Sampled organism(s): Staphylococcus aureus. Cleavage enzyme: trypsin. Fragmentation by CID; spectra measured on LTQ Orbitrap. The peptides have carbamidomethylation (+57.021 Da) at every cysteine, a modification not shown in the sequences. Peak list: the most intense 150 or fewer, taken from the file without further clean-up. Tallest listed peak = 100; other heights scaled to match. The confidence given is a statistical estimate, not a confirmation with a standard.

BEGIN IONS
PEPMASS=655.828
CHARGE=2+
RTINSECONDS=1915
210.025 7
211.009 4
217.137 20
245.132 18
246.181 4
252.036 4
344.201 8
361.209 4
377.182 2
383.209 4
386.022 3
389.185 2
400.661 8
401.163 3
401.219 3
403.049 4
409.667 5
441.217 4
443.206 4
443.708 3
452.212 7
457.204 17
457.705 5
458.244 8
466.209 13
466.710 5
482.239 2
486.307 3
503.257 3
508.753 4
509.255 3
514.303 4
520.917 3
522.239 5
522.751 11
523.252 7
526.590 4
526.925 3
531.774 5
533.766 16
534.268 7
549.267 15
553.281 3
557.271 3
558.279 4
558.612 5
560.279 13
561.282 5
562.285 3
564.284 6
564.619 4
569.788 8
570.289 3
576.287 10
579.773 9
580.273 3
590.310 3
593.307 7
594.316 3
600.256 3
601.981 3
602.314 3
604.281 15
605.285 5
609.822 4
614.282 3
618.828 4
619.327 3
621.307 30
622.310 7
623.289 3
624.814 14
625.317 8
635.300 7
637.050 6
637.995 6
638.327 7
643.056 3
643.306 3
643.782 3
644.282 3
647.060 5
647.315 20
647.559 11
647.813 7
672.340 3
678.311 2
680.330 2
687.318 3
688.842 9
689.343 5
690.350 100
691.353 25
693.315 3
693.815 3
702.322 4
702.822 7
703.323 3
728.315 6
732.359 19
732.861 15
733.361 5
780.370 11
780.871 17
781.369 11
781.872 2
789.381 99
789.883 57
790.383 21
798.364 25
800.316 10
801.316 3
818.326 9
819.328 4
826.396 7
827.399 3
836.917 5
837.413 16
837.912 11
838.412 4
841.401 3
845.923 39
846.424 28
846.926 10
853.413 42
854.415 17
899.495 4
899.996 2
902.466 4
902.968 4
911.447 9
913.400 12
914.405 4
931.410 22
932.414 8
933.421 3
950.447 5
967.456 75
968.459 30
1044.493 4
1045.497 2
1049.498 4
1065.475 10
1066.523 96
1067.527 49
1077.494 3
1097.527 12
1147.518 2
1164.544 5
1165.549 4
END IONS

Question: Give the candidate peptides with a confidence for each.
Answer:
- MIVNYPTMDVK [very high]

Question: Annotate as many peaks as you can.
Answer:
690.350 → y6
1066.523 → y9
967.456 → y8
1067.527 → y9 13C
853.413 → y7
621.307 → b5
968.459 → y8 13C
691.353 → y6 13C
217.137 → a2
647.315 → precursor-17^2+
245.132 → b2
854.415 → y7 13C
533.766 → y9^2+
604.281 → b5-17
1065.475 → b9
344.201 → b3
458.244 → b4
647.813 → precursor-17^2+ 13C
534.268 → y9^2+ 13C
622.310 → b5 13C
950.447 → b8
1164.544 → b10
605.285 → b5-17 13C
1049.498 → y9-17
361.209 → y3
1165.549 → b10 13C
441.217 → b4-17
246.181 → y2
590.310 → y10^2+
672.340 → y6-18
1147.518 → b10-17
377.182 → internal-VNY

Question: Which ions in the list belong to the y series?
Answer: y2, y3, y6, y7, y8, y9 and y10.

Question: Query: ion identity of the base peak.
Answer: Ion: y6. m/z: 690.350. Corresponds to the last 6 residues (PTMDVK), charge 1+.

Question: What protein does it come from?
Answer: Putative long chain fatty acid-CoA ligase VraA (acsA, A0A8G2HXY4), residues 363 to 373; number of other genes with the same peptide: 4.

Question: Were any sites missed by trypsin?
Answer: No missed cleavages.